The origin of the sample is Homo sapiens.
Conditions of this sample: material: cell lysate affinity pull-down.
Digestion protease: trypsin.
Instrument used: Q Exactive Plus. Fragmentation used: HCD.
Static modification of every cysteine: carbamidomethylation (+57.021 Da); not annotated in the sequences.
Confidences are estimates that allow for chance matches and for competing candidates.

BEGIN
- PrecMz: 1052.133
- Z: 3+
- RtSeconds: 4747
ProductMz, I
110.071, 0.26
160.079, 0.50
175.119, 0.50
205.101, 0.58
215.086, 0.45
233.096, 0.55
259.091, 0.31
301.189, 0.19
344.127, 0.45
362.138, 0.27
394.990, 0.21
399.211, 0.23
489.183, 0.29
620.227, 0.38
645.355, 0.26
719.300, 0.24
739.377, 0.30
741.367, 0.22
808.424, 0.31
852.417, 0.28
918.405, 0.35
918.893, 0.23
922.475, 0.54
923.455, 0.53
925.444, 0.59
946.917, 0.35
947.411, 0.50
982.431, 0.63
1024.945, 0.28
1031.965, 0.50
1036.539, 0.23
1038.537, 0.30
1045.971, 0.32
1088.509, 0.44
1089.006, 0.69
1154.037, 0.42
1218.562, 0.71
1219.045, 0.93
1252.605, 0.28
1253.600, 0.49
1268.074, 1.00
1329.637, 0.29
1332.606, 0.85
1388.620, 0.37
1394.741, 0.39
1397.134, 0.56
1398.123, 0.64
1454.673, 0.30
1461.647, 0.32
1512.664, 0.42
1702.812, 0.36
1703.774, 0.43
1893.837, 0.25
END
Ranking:
1) MTEEEVEMLVAGHEDSNGCIN[Deamidated]YEELVR (0.70)
2) MTEEEVEMLVAGHEDSN[Deamidated]GCINYEELVR (0.15)
The doubt is over which residue is modified.
Annotated peaks for the first candidate:
- 110.071: imm H
- 175.119: y1
- 205.101: a2
- 215.086: b2-H2O
- 233.096: b2
- 344.127: b3-H2O
- 362.138: b3
- 489.183: int. TEEE
- 620.227: b5
- 645.355: y5
- 719.300: b6
- 808.424: y6
- 918.405: y15(2+)
- 923.455: y7
- 946.917: y16(2+)
- 947.411: y16(2+) isotope
- 982.431: y17(2+)
- 1031.965: y18(2+)
- 1036.539: y8
- 1088.509: y19(2+)
- 1089.006: y19(2+) isotope
- 1154.037: y20(2+)
- 1218.562: y21(2+)
- 1253.600: y10
- 1268.074: y22(2+)
- 1332.606: y23(2+)
- 1388.620: y24-NH3(2+)
- 1397.134: y24(2+)
- 1454.673: y12
- 1461.647: y25(2+)